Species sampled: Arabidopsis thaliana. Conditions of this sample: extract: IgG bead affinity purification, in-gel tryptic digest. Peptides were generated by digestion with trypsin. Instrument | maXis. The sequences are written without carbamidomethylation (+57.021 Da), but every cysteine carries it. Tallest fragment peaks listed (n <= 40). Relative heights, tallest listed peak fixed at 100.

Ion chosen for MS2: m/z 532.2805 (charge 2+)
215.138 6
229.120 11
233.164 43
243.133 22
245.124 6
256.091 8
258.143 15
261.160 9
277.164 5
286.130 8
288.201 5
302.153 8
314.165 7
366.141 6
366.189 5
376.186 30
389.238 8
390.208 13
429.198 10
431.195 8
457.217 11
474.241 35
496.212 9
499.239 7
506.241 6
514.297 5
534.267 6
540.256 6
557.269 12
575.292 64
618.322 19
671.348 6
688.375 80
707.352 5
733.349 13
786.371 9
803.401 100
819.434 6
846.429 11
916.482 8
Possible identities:
  FLDLTGQNR	99%
Formula: C46H74N14O15; Precursor mass error: +0.6 ppm; Backbone bonds with an ion: 5 of 8; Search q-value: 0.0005; Observed mass: 1062.546 Da; Stretches of unproven order: G6-R9
Marked peaks: 215.14 (int LT); 229.12 (int LD); 233.16 (a2); 261.16 (b2); 376.19 (b3); 457.22 (y4-NH3); 474.24 (y4); 575.29 (y5); 671.35 (y6-NH3); 688.38 (y6); 786.37 (y7-NH3); 803.40 (y7); 916.48 (y8)